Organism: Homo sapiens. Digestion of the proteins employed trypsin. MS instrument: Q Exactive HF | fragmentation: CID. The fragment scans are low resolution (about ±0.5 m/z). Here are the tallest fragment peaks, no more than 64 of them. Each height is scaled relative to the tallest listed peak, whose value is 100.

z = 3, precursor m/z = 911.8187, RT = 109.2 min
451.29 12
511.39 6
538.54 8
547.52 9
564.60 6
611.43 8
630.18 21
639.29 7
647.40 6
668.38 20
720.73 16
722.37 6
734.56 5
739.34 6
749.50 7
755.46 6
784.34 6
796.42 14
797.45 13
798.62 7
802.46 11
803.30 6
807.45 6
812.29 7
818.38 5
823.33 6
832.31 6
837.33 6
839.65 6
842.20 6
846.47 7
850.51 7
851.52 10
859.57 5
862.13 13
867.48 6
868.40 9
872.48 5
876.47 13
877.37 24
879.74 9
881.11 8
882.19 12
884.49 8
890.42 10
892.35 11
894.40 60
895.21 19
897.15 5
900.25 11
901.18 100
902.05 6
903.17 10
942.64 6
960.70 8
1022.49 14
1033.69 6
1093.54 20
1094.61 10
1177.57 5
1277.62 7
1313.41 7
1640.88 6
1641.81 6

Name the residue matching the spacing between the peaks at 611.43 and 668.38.
Peak-to-peak difference 56.95; matches glycine (G), residue mass 57.02.

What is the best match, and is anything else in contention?
1. (+304.21)-ILAM(+15.99)TPESIYSNPSIQGC(+57.02)K(+304.21) [secure]

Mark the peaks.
{"y1": 451.29, "y7²⁺": 547.52, "y2": 611.43, "y3": 668.38, "b10²⁺ or y10-H2O²⁺": 720.73, "b4": 749.50, "y4": 796.42, "b5": 850.51, "y5-NH3": 892.35, "y13²⁺": 894.40, "y14²⁺": 942.64, "b16²⁺": 1033.69, "y7": 1093.54, "y7 isotope": 1094.61, "y9-NH3": 1277.62, "b12": 1640.88, "b12 isotope": 1641.81}